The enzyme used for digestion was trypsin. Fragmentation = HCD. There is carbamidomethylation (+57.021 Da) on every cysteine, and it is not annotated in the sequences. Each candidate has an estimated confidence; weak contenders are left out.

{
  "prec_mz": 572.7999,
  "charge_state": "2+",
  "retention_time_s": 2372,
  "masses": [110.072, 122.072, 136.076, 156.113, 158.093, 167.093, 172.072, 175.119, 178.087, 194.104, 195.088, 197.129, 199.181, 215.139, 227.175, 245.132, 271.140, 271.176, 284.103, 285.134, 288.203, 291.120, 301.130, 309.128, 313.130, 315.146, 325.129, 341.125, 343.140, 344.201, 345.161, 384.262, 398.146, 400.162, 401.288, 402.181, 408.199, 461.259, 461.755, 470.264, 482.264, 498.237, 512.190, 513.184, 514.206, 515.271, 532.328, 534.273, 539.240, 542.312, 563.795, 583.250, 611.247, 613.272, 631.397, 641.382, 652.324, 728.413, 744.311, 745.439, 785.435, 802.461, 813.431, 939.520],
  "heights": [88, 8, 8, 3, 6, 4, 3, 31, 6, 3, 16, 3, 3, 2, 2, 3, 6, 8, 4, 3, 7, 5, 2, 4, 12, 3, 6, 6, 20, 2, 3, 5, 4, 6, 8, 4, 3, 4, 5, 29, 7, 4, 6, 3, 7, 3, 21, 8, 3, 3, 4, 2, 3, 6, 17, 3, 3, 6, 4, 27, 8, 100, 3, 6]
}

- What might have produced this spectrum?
  * (ac)-YHGNVMLLR, confident

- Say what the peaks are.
  802.461: y7; 110.072: imm. H; 175.119: y1; 470.264: y8++; 745.439: y6; 532.328: y4; 343.140: b2; 631.397: y5; 195.088: int HG; 136.076: imm. Y; 785.435: y7-NH3; 271.176: y2-NH3; 401.288: y3; 288.203: y2; 514.206: b4; 939.520: y8; 613.272: b5; 325.129: b2-H2O; 400.162: b3; 271.140: int GNV; 728.413: y6-NH3; 178.087: a1; 158.093: y1-NH3; 384.262: y3-NH3; 461.755: y8-NH3++; 563.795: precursor-H2O++; 744.311: b6; 402.181: int GNVM; 167.093: int HG-CO; 345.161: int NVM; 172.072: int GN; 199.181: int LL-CO; 245.132: int ML; 408.199: int HGNV; 315.146: a2; 344.201: int VML; 227.175: int LL